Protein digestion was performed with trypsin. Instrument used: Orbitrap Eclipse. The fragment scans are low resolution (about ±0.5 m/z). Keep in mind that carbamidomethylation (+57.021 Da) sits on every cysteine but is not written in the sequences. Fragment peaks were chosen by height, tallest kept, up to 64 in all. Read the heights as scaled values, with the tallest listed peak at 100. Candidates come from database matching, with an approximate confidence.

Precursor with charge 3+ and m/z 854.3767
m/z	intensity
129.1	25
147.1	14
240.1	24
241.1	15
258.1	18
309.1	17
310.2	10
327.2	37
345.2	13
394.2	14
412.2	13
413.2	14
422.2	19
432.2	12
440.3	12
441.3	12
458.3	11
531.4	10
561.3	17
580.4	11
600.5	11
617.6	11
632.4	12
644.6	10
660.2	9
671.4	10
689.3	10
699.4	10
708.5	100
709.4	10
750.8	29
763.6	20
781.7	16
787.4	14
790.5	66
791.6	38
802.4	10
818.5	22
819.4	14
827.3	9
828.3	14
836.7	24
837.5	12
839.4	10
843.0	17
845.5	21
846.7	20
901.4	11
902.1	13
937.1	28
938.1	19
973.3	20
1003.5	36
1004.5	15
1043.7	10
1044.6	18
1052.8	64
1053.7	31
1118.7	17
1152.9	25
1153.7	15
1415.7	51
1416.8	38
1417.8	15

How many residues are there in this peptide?
Residues: 23.

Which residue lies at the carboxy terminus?
Arginine [R].

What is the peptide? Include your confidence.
{"EQSICAAEEQPAEDGQGETNKNR": "confident, 99%"}

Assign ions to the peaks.
531.4	y4
632.4	y5
818.5	y7
1003.5	y9
1118.7	y10
660.2	y12^2+
1415.7	y13
708.5	y13^2+
937.1	y17^2+
1052.8	y19^2+
1152.9	y21^2+
258.1	b2
345.2	b3
458.3	b4
689.3	b6
240.1	b2-H2O
327.2	b3-H2O
671.4	b6-H2O
440.3	b4-H2O or y12^3+
819.4	y7 13C
1004.5	y9 13C
1416.8	y13 13C